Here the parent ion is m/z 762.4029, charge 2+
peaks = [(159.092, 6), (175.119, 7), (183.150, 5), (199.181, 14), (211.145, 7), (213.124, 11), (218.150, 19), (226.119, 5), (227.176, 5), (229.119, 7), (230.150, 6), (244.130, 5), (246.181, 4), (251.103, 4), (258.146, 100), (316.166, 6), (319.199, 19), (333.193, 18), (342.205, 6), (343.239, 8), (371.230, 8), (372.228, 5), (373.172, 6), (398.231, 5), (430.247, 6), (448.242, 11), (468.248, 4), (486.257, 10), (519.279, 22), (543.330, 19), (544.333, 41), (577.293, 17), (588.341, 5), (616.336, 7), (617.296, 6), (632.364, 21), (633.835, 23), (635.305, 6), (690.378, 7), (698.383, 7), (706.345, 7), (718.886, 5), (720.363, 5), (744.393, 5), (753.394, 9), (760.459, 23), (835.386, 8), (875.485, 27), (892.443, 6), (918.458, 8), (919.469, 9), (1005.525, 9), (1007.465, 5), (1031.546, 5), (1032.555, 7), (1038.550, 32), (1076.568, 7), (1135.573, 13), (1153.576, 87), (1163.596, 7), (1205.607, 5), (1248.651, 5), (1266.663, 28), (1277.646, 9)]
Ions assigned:
- 199.181: int(LI-CO)
- 218.150: y2
- 227.176: int(LI)
- 229.119: int(ID)
- 230.150: a3
- 244.130: int(DK)
- 258.146: b3
- 319.199: y3
- 342.205: int(LID)
- 371.230: b4
- 373.172: int(AETA)
- 448.242: y4
- 468.248: b5-H2O
- 486.257: b5
- 519.279: y5
- 577.293: y10^2+
- 632.364: y6
- 633.835: y11^2+
- 690.378: y12^2+
- 718.886: y13^2+
- 753.394: parent-H2O^2+
- 760.459: y7
- 875.485: y8
- 892.443: b8
- 1005.525: b9
- 1038.550: y9
- 1076.568: b10
- 1135.573: y10-H2O
- 1153.576: y10
- 1205.607: b11
- 1248.651: y11-H2O
- 1266.663: y11
Best match: SGLIDYDKLAETAK (almost certain)
Chemical formula: C67H110N16O24 | Calculated monoisotopic mass: 1522.7879 Da | Precursor error: +2.2 ppm | Source protein: Serine hydroxymethyltransferase (692975, Q2F5L3) | Organism: Bombyx mori | Neutral mass: 1522.791 Da | Order taken from the database: A13-K14

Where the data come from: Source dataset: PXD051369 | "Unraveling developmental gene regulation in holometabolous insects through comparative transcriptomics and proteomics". Organism(s): Bombyx mori. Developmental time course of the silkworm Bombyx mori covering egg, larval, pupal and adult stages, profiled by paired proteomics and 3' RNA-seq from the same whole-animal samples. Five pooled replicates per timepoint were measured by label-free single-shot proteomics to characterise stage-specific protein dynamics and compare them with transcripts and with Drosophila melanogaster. Recorded for this sample: material: whole animal; time: pupa, day 3 post-pupation; stage: pupa. Proteolytic enzyme: trypsin. Mass spectrometer Orbitrap Exploris 480, fragmentation HCD.